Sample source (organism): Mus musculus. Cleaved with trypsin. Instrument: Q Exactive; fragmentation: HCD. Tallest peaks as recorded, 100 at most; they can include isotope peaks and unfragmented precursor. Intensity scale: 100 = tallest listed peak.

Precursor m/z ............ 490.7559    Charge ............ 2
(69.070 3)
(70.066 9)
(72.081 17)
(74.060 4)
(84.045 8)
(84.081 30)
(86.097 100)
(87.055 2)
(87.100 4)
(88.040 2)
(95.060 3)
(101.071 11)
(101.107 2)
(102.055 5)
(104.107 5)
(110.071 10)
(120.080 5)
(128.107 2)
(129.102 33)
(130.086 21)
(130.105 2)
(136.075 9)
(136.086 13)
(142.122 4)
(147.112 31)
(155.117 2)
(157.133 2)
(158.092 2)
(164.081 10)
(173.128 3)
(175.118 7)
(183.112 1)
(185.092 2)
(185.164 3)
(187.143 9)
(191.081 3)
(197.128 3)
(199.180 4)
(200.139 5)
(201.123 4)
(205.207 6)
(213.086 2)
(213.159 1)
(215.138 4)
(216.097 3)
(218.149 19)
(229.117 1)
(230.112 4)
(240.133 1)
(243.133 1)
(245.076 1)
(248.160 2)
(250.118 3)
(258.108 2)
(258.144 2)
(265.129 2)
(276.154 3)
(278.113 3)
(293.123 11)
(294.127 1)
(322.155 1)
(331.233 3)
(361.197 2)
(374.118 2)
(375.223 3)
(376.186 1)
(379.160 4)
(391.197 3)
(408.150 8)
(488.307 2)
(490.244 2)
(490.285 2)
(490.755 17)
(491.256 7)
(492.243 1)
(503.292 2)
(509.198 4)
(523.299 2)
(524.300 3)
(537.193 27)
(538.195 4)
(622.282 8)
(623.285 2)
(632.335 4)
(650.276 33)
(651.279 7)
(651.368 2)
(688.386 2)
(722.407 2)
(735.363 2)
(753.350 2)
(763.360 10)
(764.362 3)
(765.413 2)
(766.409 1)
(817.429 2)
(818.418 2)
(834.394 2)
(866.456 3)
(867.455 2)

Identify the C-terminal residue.
Lysine, i.e. K.

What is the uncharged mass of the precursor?
The m/z less the proton mass (1.00728), all multiplied by 2, is 979.497 Da.

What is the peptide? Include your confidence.
[Delta:H(2)C(2)]-HEDELLAK
Posterior probability: 0.90

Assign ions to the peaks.
84.045: immonium E-H2O
84.081: immonium K-NH3
86.097: immonium L/I
87.100: immonium L/I M+1
88.040: immonium D
101.107: immonium K
102.055: immonium E
110.071: immonium H
129.102: y(1)-H2O
130.086: y(1)-NH3
130.105: y(1)-H2O M+1
136.086: a(1)
147.112: y(1)
164.081: b(1)
200.139: y(2)-H2O
201.123: y(2)-NH3
215.138: internal-EL-CO
218.149: y(2)
243.133: internal-EL
245.076: internal-ED
265.129: a(2)
293.123: b(2)
294.127: b(2) M+1
331.233: y(3)
374.118: internal-EDE
408.150: b(3)
490.755: parent²⁺
491.256: parent²⁺ M+1
509.198: a(4)
537.193: b(4)
538.195: b(4) M+1
622.282: a(5)
623.285: a(5) M+1
650.276: b(5)
651.279: b(5) M+1
688.386: y(6)
735.363: a(6)
763.360: b(6)
764.362: b(6) M+1
817.429: y(7)
834.394: b(7)

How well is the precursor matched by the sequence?
The deviation from the calculated m/z of 490.7560 is -0.2 ppm.

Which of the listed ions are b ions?
b1, b2, b3, b4, b5, b6 and b7.

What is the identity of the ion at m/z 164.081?
m/z 164.081, ion b(1), the first residue (H), charge 1+.